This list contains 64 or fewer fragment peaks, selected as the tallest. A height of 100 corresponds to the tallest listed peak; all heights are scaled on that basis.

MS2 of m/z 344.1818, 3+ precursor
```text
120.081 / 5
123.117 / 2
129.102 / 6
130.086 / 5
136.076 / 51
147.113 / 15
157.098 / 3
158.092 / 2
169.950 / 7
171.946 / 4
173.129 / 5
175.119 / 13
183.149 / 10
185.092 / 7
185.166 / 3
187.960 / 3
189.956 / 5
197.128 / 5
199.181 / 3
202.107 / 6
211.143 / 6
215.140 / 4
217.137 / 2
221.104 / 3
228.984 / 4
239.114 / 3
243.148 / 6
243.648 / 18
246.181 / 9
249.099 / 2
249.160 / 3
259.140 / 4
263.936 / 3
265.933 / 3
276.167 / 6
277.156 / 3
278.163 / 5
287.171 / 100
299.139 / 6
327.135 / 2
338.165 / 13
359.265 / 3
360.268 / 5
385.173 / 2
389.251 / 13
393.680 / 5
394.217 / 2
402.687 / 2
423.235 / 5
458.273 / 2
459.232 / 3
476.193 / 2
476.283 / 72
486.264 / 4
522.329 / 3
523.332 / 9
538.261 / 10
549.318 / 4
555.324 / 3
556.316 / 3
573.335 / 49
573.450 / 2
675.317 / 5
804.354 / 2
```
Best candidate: LLEHDFTR
Probability correct: 90%
Close rivals: n/a
Modifications: none | Formula: C46H71N13O14 | Matched intensity: 13% | Bond coverage: 7 of 7 | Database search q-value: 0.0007 | Order taken from the database: none
Annotated peaks: 175.119: y1; 276.167: y2; 423.235: y3; 538.261: y4; 675.317: y5; 338.165: y5^2; 804.354: y6; 402.687: y6^2; 459.232: y7^2; 158.092: y1-NH3; 259.140: y2-NH3; 393.680: y6-H2O^2; 199.181: a2; 120.081: immonium F

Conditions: Conditions of this sample: organism: Metallosphaera javensis and Candidatus Micrarchaeota ARM-1; material: whole cells; treatment: co-culture with symbiont ARM-1. The peptides result from digestion with trypsin. The mass spectrometer used was Orbitrap Exploris 480, with HCD as the fragmentation method.